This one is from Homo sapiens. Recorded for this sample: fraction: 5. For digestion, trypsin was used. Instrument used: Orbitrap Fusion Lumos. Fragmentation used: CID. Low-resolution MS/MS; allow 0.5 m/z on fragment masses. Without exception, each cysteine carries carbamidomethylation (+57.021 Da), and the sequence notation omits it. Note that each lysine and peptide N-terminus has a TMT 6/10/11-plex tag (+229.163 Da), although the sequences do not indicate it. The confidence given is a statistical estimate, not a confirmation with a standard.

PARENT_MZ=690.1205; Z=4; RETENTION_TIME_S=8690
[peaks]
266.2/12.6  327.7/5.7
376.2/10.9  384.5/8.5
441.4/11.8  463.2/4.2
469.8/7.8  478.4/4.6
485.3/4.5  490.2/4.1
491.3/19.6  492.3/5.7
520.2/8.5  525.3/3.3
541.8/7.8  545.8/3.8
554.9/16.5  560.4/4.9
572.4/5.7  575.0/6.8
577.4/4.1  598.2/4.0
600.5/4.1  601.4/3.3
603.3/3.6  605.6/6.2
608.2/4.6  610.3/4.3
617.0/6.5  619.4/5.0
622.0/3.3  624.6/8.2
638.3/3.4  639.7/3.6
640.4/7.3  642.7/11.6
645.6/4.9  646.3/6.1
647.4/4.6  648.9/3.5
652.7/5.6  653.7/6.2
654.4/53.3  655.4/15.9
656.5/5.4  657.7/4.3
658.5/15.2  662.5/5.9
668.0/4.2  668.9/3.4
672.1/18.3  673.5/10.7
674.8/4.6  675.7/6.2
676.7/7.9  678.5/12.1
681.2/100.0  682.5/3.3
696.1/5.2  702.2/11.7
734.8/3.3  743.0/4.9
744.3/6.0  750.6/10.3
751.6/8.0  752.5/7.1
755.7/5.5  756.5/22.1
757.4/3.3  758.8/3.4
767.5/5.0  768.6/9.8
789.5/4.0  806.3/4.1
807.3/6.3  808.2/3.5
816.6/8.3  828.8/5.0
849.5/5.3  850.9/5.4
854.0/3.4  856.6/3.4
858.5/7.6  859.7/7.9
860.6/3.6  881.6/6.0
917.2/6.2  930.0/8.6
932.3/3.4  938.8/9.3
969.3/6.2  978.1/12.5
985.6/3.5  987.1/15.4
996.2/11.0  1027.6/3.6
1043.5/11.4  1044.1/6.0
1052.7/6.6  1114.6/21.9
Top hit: LLAQLLGTSEEDSM(ox)VGTLYDK
Conf.: confident, 99%
Modified residues: oxidation on M14; Chemical formula: C115[13C]8H203N25[15N]2O41S; Backbone bonds with an ion: 7 of 20; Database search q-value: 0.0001; From protein: MYG1 exonuclease (MYG1, Q9HB07); Neutral mass: 2756.453 Da; Residues the ladder does not order: L1-L5, G7-S9, E10-T17
Annotation: y3 654.4, y2 491.3, y10-H2O++ 678.5, b6++ 441.4, b17++ 996.2, y1 376.2, b5-H2O or b12++ 750.6, b5 768.6, b7 or y15++ 938.8, y15-H2O++ 930.0, y12++ 816.6, b6 881.6, y2 isotope 492.3, y4 767.5